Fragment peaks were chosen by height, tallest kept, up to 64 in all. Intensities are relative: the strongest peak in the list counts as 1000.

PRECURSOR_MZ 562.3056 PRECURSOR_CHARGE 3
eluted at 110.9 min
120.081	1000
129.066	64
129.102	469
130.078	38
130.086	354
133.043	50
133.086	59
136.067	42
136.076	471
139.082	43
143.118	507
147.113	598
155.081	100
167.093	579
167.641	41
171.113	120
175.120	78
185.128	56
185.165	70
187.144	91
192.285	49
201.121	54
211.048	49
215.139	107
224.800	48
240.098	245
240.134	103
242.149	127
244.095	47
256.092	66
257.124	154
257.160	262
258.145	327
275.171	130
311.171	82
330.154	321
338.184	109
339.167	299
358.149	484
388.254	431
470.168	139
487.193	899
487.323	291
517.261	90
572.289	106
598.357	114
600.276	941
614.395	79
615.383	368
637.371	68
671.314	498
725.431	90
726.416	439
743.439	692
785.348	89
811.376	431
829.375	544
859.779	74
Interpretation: (+57.02)-HYEIATGIQQVLQK (prob. 40%) or H(+57.02)YEIATGIQQVLQK (prob. 35%)
The doubt is over which residue is modified.
Observed mass: 1683.895 Da
Peak identities (first sequence): 600.276 b4; 487.193 b3; 743.439 y6; 147.113 y1; 167.093 a1; 829.375 b7; 143.118 GI-CO internal; 671.314 b5; 358.149 b2; 136.076 immonium Y; 129.102 y1-H2O; 726.416 y6-NH3; 811.376 b7-H2O; 388.254 y3; 615.383 y5; 130.086 y1-NH3; 258.145 y2-NH3; 330.154 a2; 487.323 y4; 257.160 y2-H2O; 257.124 QQ internal; 275.171 y2; 242.149 IQ internal; 171.113 GI internal; 598.357 y5-NH3; 185.128 IA internal

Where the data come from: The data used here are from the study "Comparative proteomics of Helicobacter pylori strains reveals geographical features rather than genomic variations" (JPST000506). Conditions of this sample: organism: Helicobacter pylori. Digested with trypsin.